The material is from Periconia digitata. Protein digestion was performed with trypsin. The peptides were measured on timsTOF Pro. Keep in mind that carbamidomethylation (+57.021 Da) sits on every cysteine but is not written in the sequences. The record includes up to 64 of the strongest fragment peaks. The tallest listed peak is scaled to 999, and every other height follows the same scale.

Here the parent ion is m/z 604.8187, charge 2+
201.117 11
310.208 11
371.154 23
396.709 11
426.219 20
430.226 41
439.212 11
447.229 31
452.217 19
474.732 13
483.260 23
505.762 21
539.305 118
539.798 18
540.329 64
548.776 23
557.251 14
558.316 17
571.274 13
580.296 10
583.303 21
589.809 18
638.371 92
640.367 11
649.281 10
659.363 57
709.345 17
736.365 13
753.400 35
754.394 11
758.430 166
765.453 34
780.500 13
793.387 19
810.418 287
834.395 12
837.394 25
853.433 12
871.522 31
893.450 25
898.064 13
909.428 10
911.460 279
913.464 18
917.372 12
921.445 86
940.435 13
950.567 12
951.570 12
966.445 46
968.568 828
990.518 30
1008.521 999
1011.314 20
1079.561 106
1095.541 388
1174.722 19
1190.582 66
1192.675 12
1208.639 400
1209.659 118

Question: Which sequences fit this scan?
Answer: ISPTGDVINHR, very high

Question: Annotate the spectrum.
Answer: 371.154 internal PTGD; 396.709 y7-H2O^2; 426.219 y3; 447.229 y8-H2O^2; 539.305 y4; 571.274 b6; 583.303 internal PTGDVI; 638.371 y5; 736.365 y6-NH3; 753.400 y6; 793.387 y7-NH3; 810.418 y7; 893.450 y8-H2O; 911.460 y8; 990.518 y9-H2O; 1008.521 y9; 1095.541 y10; 1208.639 prec

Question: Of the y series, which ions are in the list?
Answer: y3, y4, y5, y6, y7, y8, y9 and y10.

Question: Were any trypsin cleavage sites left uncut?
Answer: No missed sites.

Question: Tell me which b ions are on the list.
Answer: b6.